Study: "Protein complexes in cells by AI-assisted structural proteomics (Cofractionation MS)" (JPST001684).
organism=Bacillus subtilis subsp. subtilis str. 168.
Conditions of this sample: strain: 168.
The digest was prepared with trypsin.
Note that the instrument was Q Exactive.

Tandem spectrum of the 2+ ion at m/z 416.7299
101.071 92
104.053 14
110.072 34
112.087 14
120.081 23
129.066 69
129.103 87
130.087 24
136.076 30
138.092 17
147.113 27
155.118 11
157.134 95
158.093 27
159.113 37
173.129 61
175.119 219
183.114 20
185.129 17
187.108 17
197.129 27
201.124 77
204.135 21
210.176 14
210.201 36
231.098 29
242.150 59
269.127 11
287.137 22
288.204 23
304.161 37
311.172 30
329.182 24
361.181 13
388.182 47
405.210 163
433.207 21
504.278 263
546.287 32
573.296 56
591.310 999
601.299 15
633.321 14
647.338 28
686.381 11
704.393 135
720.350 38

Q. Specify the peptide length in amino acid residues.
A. 8 residues in total.

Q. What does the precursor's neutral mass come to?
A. 831.445 Da, i.e. (m/z − 1.00728) × 2.

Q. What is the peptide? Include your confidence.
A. GAISVTER, 99%

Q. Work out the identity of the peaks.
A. a2 101.07; imm R-NH3 112.09; b2 129.07; int AI-CO 157.13; y1-NH3 158.09; int SV-CO 159.11; int IS-CO 173.13; y1 175.12; int IS-H2O 183.11; int AI 185.13; int SV 187.11; int IS 201.12; int TE 231.10; b3 242.15; y2-NH3 287.14; y2 304.16; b4-H2O 311.17; b4 329.18; y3-NH3 388.18; y3 405.21; y4 504.28; y5-H2O 573.30; y5 591.31; y6-H2O 686.38; y6 704.39

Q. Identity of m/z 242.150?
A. m/z 242.150: b3, the first 3 residues (GAI), charge 1+.

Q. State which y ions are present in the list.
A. y1, y2, y3, y4, y5 and y6.

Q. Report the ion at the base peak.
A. The peak at m/z 591.310 is the ion y5, which here means the last 5 residues (SVTER), charge 1+.